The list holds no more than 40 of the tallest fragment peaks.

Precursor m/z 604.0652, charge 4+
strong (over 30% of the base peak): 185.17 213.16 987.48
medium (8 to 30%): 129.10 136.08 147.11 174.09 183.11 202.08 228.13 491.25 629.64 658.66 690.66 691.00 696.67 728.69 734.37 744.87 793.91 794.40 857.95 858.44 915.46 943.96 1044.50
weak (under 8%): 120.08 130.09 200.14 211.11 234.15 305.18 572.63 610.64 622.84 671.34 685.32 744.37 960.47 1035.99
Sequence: LVINSGNGAVEDRKPSGLN(+0.98)GEASK (confident)
Mods: deamidation on N19 | Theoretical neutral mass: 2412.2245 Da | Matched intensity: 83% | Organism: Homo sapiens | Observed mass: 2412.232 Da
Peak annotations: 129.10 is y1-H2O, 130.09 is y1-NH3, 147.11 is y1, 174.09 is int(NS-CO), 185.17 is a2, 200.14 is int(IN-CO), 202.08 is int(NS), 213.16 is b2, 228.13 is int(IN), 234.15 is y2, 305.18 is y3, 491.25 is y5, 572.63 is y17+++, 610.64 is y18+++, 622.84 is y12++, 629.64 is y19+++, 658.66 is y20+++, 671.34 is y13-H2O++, 696.67 is y21+++, 734.37 is y22+++, 744.87 is y14++, 794.40 is y15++, 858.44 is y17++, 915.46 is y18++, 943.96 is y19++, 960.47 is y10, 987.48 is y20++, 1035.99 is y21-NH3++, 1044.50 is y21++

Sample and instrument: The specimen is from Homo sapiens. Experimental condition: material: cell line; strain: IGROV1CP. Enzymatic digestion was performed using trypsin. Fragment ions were generated by HCD.